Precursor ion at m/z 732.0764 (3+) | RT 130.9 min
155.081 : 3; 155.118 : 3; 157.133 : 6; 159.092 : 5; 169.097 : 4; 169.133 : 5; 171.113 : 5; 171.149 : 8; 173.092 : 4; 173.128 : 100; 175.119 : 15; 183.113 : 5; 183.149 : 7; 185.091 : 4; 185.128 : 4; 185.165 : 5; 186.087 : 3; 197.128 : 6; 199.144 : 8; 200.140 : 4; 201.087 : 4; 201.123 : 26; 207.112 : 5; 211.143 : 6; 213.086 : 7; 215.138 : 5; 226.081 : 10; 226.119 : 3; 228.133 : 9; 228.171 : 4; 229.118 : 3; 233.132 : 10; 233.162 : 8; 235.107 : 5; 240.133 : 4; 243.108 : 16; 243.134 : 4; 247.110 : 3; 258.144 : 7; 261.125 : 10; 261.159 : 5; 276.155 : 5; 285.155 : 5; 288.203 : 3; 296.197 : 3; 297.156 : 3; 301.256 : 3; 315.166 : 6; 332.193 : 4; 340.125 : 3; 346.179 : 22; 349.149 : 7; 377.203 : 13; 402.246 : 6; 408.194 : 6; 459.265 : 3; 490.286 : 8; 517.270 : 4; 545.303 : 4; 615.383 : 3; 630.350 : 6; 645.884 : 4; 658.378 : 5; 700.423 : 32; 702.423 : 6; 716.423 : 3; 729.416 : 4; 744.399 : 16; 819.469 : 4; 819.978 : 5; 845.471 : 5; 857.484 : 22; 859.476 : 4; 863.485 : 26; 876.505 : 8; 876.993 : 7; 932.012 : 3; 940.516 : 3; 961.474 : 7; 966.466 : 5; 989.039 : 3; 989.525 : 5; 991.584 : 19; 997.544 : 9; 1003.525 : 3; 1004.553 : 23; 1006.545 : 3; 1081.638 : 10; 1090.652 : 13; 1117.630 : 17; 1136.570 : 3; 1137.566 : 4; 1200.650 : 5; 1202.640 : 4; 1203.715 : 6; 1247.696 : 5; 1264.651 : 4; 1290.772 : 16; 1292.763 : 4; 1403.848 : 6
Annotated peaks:
- 173.128: a2
- 183.113: b2-H2O
- 183.149: internal PI-CO
- 197.128: internal LT-H2O
- 200.140: internal LN-CO
- 201.123: b2
- 207.112: internal SF-CO
- 211.143: internal PI
- 215.138: internal LT
- 228.133: internal LN
- 228.171: internal VK
- 233.162: internal FI-CO
- 235.107: internal SF
- 243.108: internal NQ
- 258.144: y2-H2O
- 261.125: internal YP
- 261.159: internal FI
- 276.155: y2
- 297.156: b3-H2O
- 315.166: b3
- 349.149: internal NSF
- 377.203: y3
- 490.286: y4
- 645.884: y11++
- 700.423: y6
- 702.423: y12++
- 819.469: y14++
- 819.978: y14++ M+1
- 845.471: y7-H2O
- 863.485: y7
- 876.505: y15++
- 932.012: y16-NH3++
- 940.516: y16++
- 989.039: y17-NH3++
- 991.584: y8
- 997.544: y17++
- 1090.652: y9
- 1203.715: y10
- 1290.772: y11
- 1403.848: y12
Candidates, best first:
- SLNQNSFISLVKYPILTEK (prob. 0.99)
Modifications: none
Chemical formula: C101H164N24O30
Precursor mass error: +1.3 ppm
Backbone bonds with an ion: 14 of 18
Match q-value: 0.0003
Residues the ladder does not order: S1-L2, S6-F7, P14-I15, E18-K19

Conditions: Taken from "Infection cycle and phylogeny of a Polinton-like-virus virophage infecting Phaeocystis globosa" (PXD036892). The sample: method: Q Exactive HF. Enzyme: trypsin. Fragmentation technique: HCD.